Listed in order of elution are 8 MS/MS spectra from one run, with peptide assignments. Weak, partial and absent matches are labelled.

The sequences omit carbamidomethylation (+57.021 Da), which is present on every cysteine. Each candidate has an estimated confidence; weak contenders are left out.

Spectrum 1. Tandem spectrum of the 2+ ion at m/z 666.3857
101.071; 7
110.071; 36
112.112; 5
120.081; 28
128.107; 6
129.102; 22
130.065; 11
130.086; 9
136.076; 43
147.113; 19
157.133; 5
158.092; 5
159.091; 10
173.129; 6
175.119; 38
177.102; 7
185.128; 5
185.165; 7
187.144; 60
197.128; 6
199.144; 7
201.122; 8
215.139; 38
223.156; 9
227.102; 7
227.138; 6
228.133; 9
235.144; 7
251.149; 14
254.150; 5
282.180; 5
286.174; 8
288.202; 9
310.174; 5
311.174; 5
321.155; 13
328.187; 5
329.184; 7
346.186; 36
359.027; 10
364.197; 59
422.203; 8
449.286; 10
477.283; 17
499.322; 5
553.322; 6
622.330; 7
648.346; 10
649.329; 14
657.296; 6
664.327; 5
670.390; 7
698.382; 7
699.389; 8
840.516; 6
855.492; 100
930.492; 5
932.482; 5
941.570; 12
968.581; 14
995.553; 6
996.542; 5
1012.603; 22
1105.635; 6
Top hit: (+26)-ISHLPLVEELR (leaning)
Annotation:
101.071; 7 "unknown"
110.071; 36 "imm(H)"
112.112; 5 "a1"
120.081; 28 "unknown"
128.107; 6 "unknown"
129.102; 22 "unknown"
130.065; 11 "unknown"
130.086; 9 "unknown"
136.076; 43 "unknown"
147.113; 19 "unknown"
157.133; 5 "unknown"
158.092; 5 "y1-NH3"
159.091; 10 "unknown"
173.129; 6 "unknown"
175.119; 38 "y1"
177.102; 7 "unknown"
185.128; 5 "unknown"
185.165; 7 "unknown"
187.144; 60 "unknown"
197.128; 6 "unknown"
199.144; 7 "a2"
201.122; 8 "unknown"
215.139; 38 "unknown"
223.156; 9 "unknown"
227.102; 7 "unknown"
227.138; 6 "b2"
228.133; 9 "unknown"
235.144; 7 "unknown"
251.149; 14 "unknown"
254.150; 5 "unknown"
282.180; 5 "unknown"
286.174; 8 "unknown"
288.202; 9 "y2"
310.174; 5 "unknown"
311.174; 5 "unknown"
321.155; 13 "unknown"
328.187; 5 "unknown"
329.184; 7 "unknown"
346.186; 36 "b3-H2O"
359.027; 10 "unknown"
364.197; 59 "b3"
422.203; 8 "unknown"
449.286; 10 "a4"
477.283; 17 "b4"
499.322; 5 "unknown"
553.322; 6 "y9++"
622.330; 7 "unknown"
648.346; 10 "unknown"
649.329; 14 "unknown"
657.296; 6 "unknown"
664.327; 5 "unknown"
670.390; 7 "unknown"
698.382; 7 "unknown"
699.389; 8 "unknown"
840.516; 6 "unknown"
855.492; 100 "y7"
930.492; 5 "unknown"
932.482; 5 "unknown"
941.570; 12 "unknown"
968.581; 14 "y8"
995.553; 6 "unknown"
996.542; 5 "unknown"
1012.603; 22 "unknown"
1105.635; 6 "y9"

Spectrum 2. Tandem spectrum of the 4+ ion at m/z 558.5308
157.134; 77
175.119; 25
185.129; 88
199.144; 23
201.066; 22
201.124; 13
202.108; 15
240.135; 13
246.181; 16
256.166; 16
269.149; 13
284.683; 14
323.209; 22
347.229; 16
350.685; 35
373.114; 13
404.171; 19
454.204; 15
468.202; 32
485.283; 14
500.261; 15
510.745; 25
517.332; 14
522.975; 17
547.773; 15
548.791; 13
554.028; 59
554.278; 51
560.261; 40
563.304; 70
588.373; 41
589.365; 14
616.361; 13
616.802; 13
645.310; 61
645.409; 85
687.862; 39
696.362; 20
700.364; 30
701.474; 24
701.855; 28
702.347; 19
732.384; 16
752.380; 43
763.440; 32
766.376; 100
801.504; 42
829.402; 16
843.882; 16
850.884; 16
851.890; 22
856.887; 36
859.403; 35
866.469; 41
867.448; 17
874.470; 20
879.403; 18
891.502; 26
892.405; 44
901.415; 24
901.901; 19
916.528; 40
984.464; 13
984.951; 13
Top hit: ALAPTWEQLALGLEHSETVK plus a calcium ion in place of two protons (+37.947 Da), site not determined (tentative)
Annotation:
157.134; 77 "a2"
175.119; 25 "unknown"
185.129; 88 "b2"
199.144; 23 "unknown"
201.066; 22 "unknown"
201.124; 13 "unknown"
202.108; 15 "unknown"
240.135; 13 "unknown"
246.181; 16 "y2"
256.166; 16 "b3"
269.149; 13 "unknown"
284.683; 14 "unknown"
323.209; 22 "unknown"
347.229; 16 "y3"
350.685; 35 "y6++"
373.114; 13 "unknown"
404.171; 19 "unknown"
454.204; 15 "unknown"
468.202; 32 "unknown"
485.283; 14 "unknown"
500.261; 15 "y9++"
510.745; 25 "unknown"
517.332; 14 "unknown"
522.975; 17 "unknown"
547.773; 15 "unknown"
548.791; 13 "unknown"
554.028; 59 "prec-H2O++++"
554.278; 51 "prec-NH3++++"
560.261; 40 "unknown"
563.304; 70 "y5"
588.373; 41 "unknown"
589.365; 14 "unknown"
616.361; 13 "unknown"
616.802; 13 "unknown"
645.310; 61 "unknown"
645.409; 85 "unknown"
687.862; 39 "unknown"
696.362; 20 "unknown"
700.364; 30 "y6"
701.474; 24 "unknown"
701.855; 28 "unknown"
702.347; 19 "unknown"
732.384; 16 "unknown"
752.380; 43 "unknown"
763.440; 32 "unknown"
766.376; 100 "unknown"
801.504; 42 "unknown"
829.402; 16 "y7"
843.882; 16 "unknown"
850.884; 16 "unknown"
851.890; 22 "unknown"
856.887; 36 "unknown"
859.403; 35 "unknown"
866.469; 41 "unknown"
867.448; 17 "unknown"
874.470; 20 "unknown"
879.403; 18 "unknown"
891.502; 26 "unknown"
892.405; 44 "unknown"
901.415; 24 "unknown"
901.901; 19 "unknown"
916.528; 40 "unknown"
984.464; 13 "b18-H2O++"
984.951; 13 "b18-NH3++"

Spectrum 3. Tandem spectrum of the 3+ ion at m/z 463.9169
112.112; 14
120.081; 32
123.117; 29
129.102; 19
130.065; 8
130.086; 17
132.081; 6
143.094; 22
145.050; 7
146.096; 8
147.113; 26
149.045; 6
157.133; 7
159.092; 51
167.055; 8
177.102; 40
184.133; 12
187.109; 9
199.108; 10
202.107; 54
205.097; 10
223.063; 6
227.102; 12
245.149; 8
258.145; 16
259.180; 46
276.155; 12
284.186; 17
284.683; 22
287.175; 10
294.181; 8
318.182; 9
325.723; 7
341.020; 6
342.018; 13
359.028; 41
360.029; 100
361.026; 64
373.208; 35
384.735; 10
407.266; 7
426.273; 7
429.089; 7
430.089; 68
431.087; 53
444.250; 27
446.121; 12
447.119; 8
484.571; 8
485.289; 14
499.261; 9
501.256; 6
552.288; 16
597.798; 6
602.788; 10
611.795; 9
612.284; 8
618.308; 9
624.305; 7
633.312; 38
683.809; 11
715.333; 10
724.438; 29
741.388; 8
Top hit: (+26)-FLTDLRNDIEK (leaning)
Annotation:
112.112; 14 "unknown"
120.081; 32 "imm(F)"
123.117; 29 "unknown"
129.102; 19 "y1-H2O"
130.065; 8 "unknown"
130.086; 17 "y1-NH3"
132.081; 6 "unknown"
143.094; 22 "unknown"
145.050; 7 "unknown"
146.096; 8 "a1"
147.113; 26 "y1"
149.045; 6 "unknown"
157.133; 7 "unknown"
159.092; 51 "unknown"
167.055; 8 "unknown"
177.102; 40 "unknown"
184.133; 12 "unknown"
187.109; 9 "unknown"
199.108; 10 "unknown"
202.107; 54 "unknown"
205.097; 10 "unknown"
223.063; 6 "unknown"
227.102; 12 "unknown"
245.149; 8 "unknown"
258.145; 16 "y2-H2O"
259.180; 46 "a2"
276.155; 12 "y2"
284.186; 17 "unknown"
284.683; 22 "unknown"
287.175; 10 "b2"
294.181; 8 "unknown"
318.182; 9 "unknown"
325.723; 7 "unknown"
341.020; 6 "unknown"
342.018; 13 "unknown"
359.028; 41 "unknown"
360.029; 100 "unknown"
361.026; 64 "unknown"
373.208; 35 "unknown"
384.735; 10 "unknown"
407.266; 7 "unknown"
426.273; 7 "unknown"
429.089; 7 "unknown"
430.089; 68 "unknown"
431.087; 53 "unknown"
444.250; 27 "y7++"
446.121; 12 "unknown"
447.119; 8 "unknown"
484.571; 8 "unknown"
485.289; 14 "unknown"
499.261; 9 "unknown"
501.256; 6 "b8++"
552.288; 16 "y9++"
597.798; 6 "unknown"
602.788; 10 "unknown"
611.795; 9 "unknown"
612.284; 8 "unknown"
618.308; 9 "y5"
624.305; 7 "unknown"
633.312; 38 "unknown"
683.809; 11 "unknown"
715.333; 10 "unknown"
724.438; 29 "unknown"
741.388; 8 "unknown"

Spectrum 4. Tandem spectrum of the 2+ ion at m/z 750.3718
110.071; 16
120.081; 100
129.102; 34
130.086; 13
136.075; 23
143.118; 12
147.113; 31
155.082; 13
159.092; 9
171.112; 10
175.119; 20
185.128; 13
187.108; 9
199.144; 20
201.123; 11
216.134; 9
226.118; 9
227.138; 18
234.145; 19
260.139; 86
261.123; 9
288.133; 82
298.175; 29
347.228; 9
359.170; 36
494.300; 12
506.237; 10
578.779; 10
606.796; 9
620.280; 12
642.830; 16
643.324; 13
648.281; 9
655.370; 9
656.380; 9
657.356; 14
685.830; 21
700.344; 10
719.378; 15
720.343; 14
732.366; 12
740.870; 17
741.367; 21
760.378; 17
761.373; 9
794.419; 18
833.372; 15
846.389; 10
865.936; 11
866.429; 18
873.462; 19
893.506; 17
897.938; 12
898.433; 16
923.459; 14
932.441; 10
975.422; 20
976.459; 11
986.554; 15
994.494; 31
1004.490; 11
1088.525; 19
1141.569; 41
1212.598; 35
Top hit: (+26)-NFAFAEHYFLSK (fairly confident)
Annotation:
110.071; 16 "imm(H)"
120.081; 100 "imm(F)"
129.102; 34 "y1-H2O"
130.086; 13 "y1-NH3"
136.075; 23 "imm(Y)"
143.118; 12 "unknown"
147.113; 31 "y1"
155.082; 13 "unknown"
159.092; 9 "unknown"
171.112; 10 "unknown"
175.119; 20 "unknown"
185.128; 13 "unknown"
187.108; 9 "unknown"
199.144; 20 "unknown"
201.123; 11 "internal LS"
216.134; 9 "y2-H2O"
226.118; 9 "unknown"
227.138; 18 "unknown"
234.145; 19 "y2"
260.139; 86 "a2"
261.123; 9 "unknown"
288.133; 82 "b2"
298.175; 29 "unknown"
347.228; 9 "y3"
359.170; 36 "b3"
494.300; 12 "y4"
506.237; 10 "b4"
578.779; 10 "unknown"
606.796; 9 "y10++"
620.280; 12 "unknown"
642.830; 16 "unknown"
643.324; 13 "unknown"
648.281; 9 "unknown"
655.370; 9 "unknown"
656.380; 9 "unknown"
657.356; 14 "y5"
685.830; 21 "unknown"
700.344; 10 "unknown"
719.378; 15 "unknown"
720.343; 14 "unknown"
732.366; 12 "unknown"
740.870; 17 "unknown"
741.367; 21 "prec-H2O++"
760.378; 17 "unknown"
761.373; 9 "unknown"
794.419; 18 "y6"
833.372; 15 "unknown"
846.389; 10 "unknown"
865.936; 11 "unknown"
866.429; 18 "unknown"
873.462; 19 "unknown"
893.506; 17 "unknown"
897.938; 12 "unknown"
898.433; 16 "unknown"
923.459; 14 "y7"
932.441; 10 "unknown"
975.422; 20 "unknown"
976.459; 11 "unknown"
986.554; 15 "unknown"
994.494; 31 "y8"
1004.490; 11 "unknown"
1088.525; 19 "unknown"
1141.569; 41 "y9"
1212.598; 35 "y10"

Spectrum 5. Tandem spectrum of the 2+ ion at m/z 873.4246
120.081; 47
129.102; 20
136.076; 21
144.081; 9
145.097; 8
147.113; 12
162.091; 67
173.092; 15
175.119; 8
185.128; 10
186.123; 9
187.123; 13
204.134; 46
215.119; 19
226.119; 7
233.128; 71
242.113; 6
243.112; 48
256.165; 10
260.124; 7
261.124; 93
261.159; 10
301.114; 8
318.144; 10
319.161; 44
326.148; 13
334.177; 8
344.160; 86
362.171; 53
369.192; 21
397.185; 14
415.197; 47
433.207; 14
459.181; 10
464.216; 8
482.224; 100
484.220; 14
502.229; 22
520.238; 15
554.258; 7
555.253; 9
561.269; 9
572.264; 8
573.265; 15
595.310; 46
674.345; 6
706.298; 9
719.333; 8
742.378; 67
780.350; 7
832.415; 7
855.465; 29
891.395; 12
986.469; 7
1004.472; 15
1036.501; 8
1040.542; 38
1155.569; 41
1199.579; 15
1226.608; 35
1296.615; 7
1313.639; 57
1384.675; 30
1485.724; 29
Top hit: (ac)-FATASADGQIFIYDGK (leaning)
Annotation:
120.081; 47 "imm(F)"
129.102; 20 "y1-H2O"
136.076; 21 "imm(Y)"
144.081; 9 "unknown"
145.097; 8 "internal AT-CO"
147.113; 12 "y1"
162.091; 67 "a1"
173.092; 15 "internal AT"
175.119; 8 "unknown"
185.128; 10 "unknown"
186.123; 9 "y2-H2O"
187.123; 13 "unknown"
204.134; 46 "y2"
215.119; 19 "unknown"
226.119; 7 "unknown"
233.128; 71 "a2"
242.113; 6 "internal TAS-H2O"
243.112; 48 "b2-H2O"
256.165; 10 "unknown"
260.124; 7 "internal TAS"
261.124; 93 "b2"
261.159; 10 "internal IF"
301.114; 8 "internal DGQ"
318.144; 10 "unknown"
319.161; 44 "y3"
326.148; 13 "unknown"
334.177; 8 "a3"
344.160; 86 "b3-H2O"
362.171; 53 "b3"
369.192; 21 "unknown"
397.185; 14 "unknown"
415.197; 47 "b4-H2O"
433.207; 14 "b4"
459.181; 10 "unknown"
464.216; 8 "y4-H2O"
482.224; 100 "y4"
484.220; 14 "unknown"
502.229; 22 "b5-H2O"
520.238; 15 "b5"
554.258; 7 "unknown"
555.253; 9 "unknown"
561.269; 9 "unknown"
572.264; 8 "unknown"
573.265; 15 "b6-H2O"
595.310; 46 "y5"
674.345; 6 "unknown"
706.298; 9 "b7"
719.333; 8 "unknown"
742.378; 67 "y6"
780.350; 7 "unknown"
832.415; 7 "unknown"
855.465; 29 "y7"
891.395; 12 "unknown"
986.469; 7 "unknown"
1004.472; 15 "b10"
1036.501; 8 "unknown"
1040.542; 38 "y9"
1155.569; 41 "y10"
1199.579; 15 "unknown"
1226.608; 35 "y11"
1296.615; 7 "y12-NH3"
1313.639; 57 "y12"
1384.675; 30 "y13"
1485.724; 29 "y14"

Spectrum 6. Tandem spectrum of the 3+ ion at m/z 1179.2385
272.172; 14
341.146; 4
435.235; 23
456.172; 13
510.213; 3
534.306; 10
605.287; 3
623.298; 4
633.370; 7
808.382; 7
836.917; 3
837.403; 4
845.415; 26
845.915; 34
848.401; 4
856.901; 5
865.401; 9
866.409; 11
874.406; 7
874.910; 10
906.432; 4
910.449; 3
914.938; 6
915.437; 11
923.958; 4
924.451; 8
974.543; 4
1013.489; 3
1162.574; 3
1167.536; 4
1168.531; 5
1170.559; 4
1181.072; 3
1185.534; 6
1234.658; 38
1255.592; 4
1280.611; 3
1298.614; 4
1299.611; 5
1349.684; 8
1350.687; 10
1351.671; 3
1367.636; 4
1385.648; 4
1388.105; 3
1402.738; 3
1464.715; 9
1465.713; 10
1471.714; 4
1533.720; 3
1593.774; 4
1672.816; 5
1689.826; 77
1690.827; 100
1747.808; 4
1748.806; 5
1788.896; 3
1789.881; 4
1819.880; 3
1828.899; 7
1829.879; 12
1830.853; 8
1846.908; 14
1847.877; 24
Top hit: (ac)-LGCHLKDFGDLSFTNVPQDDPYNNLVVYPR (leaning)
Annotation:
272.172; 14 "y2"
341.146; 4 "internal PQD"
435.235; 23 "y3"
456.172; 13 "internal PQDD"
510.213; 3 "b4"
534.306; 10 "y4"
605.287; 3 "b5-H2O"
623.298; 4 "b5"
633.370; 7 "y5"
808.382; 7 "b14-H2O++"
836.917; 3 "unknown"
837.403; 4 "unknown"
845.415; 26 "y14++"
845.915; 34 "y14++ 13C"
848.401; 4 "b7-H2O"
856.901; 5 "unknown"
865.401; 9 "b15-H2O++"
866.409; 11 "b7"
874.406; 7 "b15++"
874.910; 10 "b15++ 13C"
906.432; 4 "unknown"
910.449; 3 "unknown"
914.938; 6 "b16-H2O++"
915.437; 11 "b16-NH3++"
923.958; 4 "unknown"
924.451; 8 "unknown"
974.543; 4 "y8"
1013.489; 3 "b8"
1162.574; 3 "unknown"
1167.536; 4 "b10-H2O"
1168.531; 5 "b10-H2O 13C"
1170.559; 4 "unknown"
1181.072; 3 "unknown"
1185.534; 6 "b10"
1234.658; 38 "y10"
1255.592; 4 "unknown"
1280.611; 3 "b11-H2O"
1298.614; 4 "b11"
1299.611; 5 "b11 13C"
1349.684; 8 "y11"
1350.687; 10 "y11 13C"
1351.671; 3 "unknown"
1367.636; 4 "b12-H2O"
1385.648; 4 "b12"
1388.105; 3 "unknown"
1402.738; 3 "unknown"
1464.715; 9 "y12"
1465.713; 10 "y12 13C"
1471.714; 4 "unknown"
1533.720; 3 "unknown"
1593.774; 4 "unknown"
1672.816; 5 "y14-NH3"
1689.826; 77 "y14"
1690.827; 100 "y14 13C"
1747.808; 4 "b15"
1748.806; 5 "b15 13C"
1788.896; 3 "y15"
1789.881; 4 "unknown"
1819.880; 3 "unknown"
1828.899; 7 "unknown"
1829.879; 12 "unknown"
1830.853; 8 "unknown"
1846.908; 14 "unknown"
1847.877; 24 "unknown"

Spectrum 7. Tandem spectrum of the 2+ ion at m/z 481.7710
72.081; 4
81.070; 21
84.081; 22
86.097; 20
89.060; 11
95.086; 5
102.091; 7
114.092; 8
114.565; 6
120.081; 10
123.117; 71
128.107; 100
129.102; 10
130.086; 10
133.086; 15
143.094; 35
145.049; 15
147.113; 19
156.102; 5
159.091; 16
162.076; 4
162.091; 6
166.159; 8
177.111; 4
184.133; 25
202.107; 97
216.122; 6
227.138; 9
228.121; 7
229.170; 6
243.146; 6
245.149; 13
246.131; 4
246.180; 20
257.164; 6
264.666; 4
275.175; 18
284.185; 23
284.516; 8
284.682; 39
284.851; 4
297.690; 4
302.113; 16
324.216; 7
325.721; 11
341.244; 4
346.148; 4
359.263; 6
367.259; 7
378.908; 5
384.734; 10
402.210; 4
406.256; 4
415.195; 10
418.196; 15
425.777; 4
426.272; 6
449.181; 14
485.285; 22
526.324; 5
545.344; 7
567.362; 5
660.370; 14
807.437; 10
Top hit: (ac)-LFDWIVK (leaning)
Annotation:
72.081; 4 "imm(V)"
81.070; 21 "unknown"
84.081; 22 "imm(K-NH3)"
86.097; 20 "imm(L/I)"
89.060; 11 "unknown"
95.086; 5 "unknown"
102.091; 7 "unknown"
114.092; 8 "unknown"
114.565; 6 "unknown"
120.081; 10 "imm(F)"
123.117; 71 "unknown"
128.107; 100 "a1"
129.102; 10 "y1-H2O"
130.086; 10 "y1-NH3"
133.086; 15 "unknown"
143.094; 35 "unknown"
145.049; 15 "unknown"
147.113; 19 "y1"
156.102; 5 "b1"
159.091; 16 "imm(W)"
162.076; 4 "unknown"
162.091; 6 "unknown"
166.159; 8 "unknown"
177.111; 4 "unknown"
184.133; 25 "unknown"
202.107; 97 "unknown"
216.122; 6 "unknown"
227.138; 9 "unknown"
228.121; 7 "unknown"
229.170; 6 "unknown"
243.146; 6 "unknown"
245.149; 13 "unknown"
246.131; 4 "unknown"
246.180; 20 "y2"
257.164; 6 "unknown"
264.666; 4 "unknown"
275.175; 18 "a2"
284.185; 23 "unknown"
284.516; 8 "unknown"
284.682; 39 "unknown"
284.851; 4 "unknown"
297.690; 4 "unknown"
302.113; 16 "unknown"
324.216; 7 "unknown"
325.721; 11 "unknown"
341.244; 4 "unknown"
346.148; 4 "unknown"
359.263; 6 "y3"
367.259; 7 "unknown"
378.908; 5 "unknown"
384.734; 10 "unknown"
402.210; 4 "unknown"
406.256; 4 "unknown"
415.195; 10 "internal DWI"
418.196; 15 "b3"
425.777; 4 "unknown"
426.272; 6 "unknown"
449.181; 14 "internal FDW"
485.285; 22 "unknown"
526.324; 5 "unknown"
545.344; 7 "y4"
567.362; 5 "unknown"
660.370; 14 "y5"
807.437; 10 "y6"

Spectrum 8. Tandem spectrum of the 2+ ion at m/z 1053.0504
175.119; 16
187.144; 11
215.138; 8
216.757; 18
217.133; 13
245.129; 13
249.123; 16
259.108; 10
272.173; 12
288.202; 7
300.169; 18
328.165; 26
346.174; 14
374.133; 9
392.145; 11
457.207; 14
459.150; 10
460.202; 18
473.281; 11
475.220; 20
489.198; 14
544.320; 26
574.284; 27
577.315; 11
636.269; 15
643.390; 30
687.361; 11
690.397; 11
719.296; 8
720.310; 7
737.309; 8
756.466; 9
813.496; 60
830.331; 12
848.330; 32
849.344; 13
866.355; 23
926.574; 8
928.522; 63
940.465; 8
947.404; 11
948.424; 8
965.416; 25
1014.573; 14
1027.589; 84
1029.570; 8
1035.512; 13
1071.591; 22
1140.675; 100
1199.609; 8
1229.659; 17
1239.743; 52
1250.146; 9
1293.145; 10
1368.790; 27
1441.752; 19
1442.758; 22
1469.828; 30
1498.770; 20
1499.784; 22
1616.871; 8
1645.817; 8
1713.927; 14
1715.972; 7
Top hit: (ac)-SFDPFTEVIVDGIVANALR (fairly confident)
Annotation:
175.119; 16 "y1"
187.144; 11 "unknown"
215.138; 8 "unknown"
216.757; 18 "unknown"
217.133; 13 "internal PF-CO"
245.129; 13 "internal PF"
249.123; 16 "a2"
259.108; 10 "b2-H2O"
272.173; 12 "unknown"
288.202; 7 "y2"
300.169; 18 "unknown"
328.165; 26 "internal PFT-H2O"
346.174; 14 "internal PFT"
374.133; 9 "b3-H2O"
392.145; 11 "b3"
457.207; 14 "unknown"
459.150; 10 "unknown"
460.202; 18 "unknown"
473.281; 11 "y4"
475.220; 20 "internal PFTE"
489.198; 14 "b4"
544.320; 26 "y5"
574.284; 27 "internal PFTEV"
577.315; 11 "unknown"
636.269; 15 "b5"
643.390; 30 "y6"
687.361; 11 "unknown"
690.397; 11 "unknown"
719.296; 8 "b6-H2O"
720.310; 7 "unknown"
737.309; 8 "b6"
756.466; 9 "y7"
813.496; 60 "y8"
830.331; 12 "unknown"
848.330; 32 "unknown"
849.344; 13 "unknown"
866.355; 23 "b7"
926.574; 8 "unknown"
928.522; 63 "y9"
940.465; 8 "unknown"
947.404; 11 "b8-H2O"
948.424; 8 "unknown"
965.416; 25 "b8"
1014.573; 14 "unknown"
1027.589; 84 "y10"
1029.570; 8 "unknown"
1035.512; 13 "unknown"
1071.591; 22 "unknown"
1140.675; 100 "y11"
1199.609; 8 "unknown"
1229.659; 17 "unknown"
1239.743; 52 "y12"
1250.146; 9 "unknown"
1293.145; 10 "unknown"
1368.790; 27 "y13"
1441.752; 19 "unknown"
1442.758; 22 "unknown"
1469.828; 30 "y14"
1498.770; 20 "unknown"
1499.784; 22 "unknown"
1616.871; 8 "unknown"
1645.817; 8 "unknown"
1713.927; 14 "y16"
1715.972; 7 "unknown"

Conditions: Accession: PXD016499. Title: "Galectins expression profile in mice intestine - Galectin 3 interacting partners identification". The biological source of the sample is Mus musculus. Conditions of this sample: strain: C57BL/6; material: jejunum enterocytes. For digestion, trypsin was used. Fragmentation method: HCD.